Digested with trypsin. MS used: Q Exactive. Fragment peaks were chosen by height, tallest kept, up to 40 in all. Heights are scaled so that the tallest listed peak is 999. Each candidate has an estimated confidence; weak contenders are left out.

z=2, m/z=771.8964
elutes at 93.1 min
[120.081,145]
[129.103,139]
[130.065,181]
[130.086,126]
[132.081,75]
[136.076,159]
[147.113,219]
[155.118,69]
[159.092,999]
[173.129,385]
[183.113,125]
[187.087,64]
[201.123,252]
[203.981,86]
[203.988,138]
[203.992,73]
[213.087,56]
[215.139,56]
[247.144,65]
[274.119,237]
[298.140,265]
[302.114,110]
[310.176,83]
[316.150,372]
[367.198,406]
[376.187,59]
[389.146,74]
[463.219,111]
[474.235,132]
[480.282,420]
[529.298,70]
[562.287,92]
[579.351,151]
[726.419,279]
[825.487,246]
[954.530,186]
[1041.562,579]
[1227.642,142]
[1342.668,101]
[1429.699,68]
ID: LSDWSEVFVIGYK
Posterior probability: 99%
Runners-up: none in contention
Intensity explained: 86%
Bond coverage: 12 of 12
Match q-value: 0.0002
Neutral mass: 1541.778 Da
Order taken from the database: none
Labelled peaks: Imm-F = 120.081, y1-H2O+ = 129.103, y1-NH3+ = 130.086, Imm-Y = 136.076, y1+ = 147.113, Imm-W = 159.092, a2+ = 173.129, b2-H2O+ = 183.113, b2+ = 201.123, int(VF) = 247.144, int(WS) = 274.119, b3-H2O+ = 298.140, int(DW) = 302.114, y2+ = 310.176, b3+ = 316.150, y3+ = 367.198, int(EVF) = 376.187, int(SDW) = 389.146, int(SEVF) = 463.219, y4+ = 480.282, y5+ = 579.351, y6+ = 726.419, y7+ = 825.487, y8+ = 954.530, y9+ = 1041.562, y10+ = 1227.642, y11+ = 1342.668, y12+ = 1429.699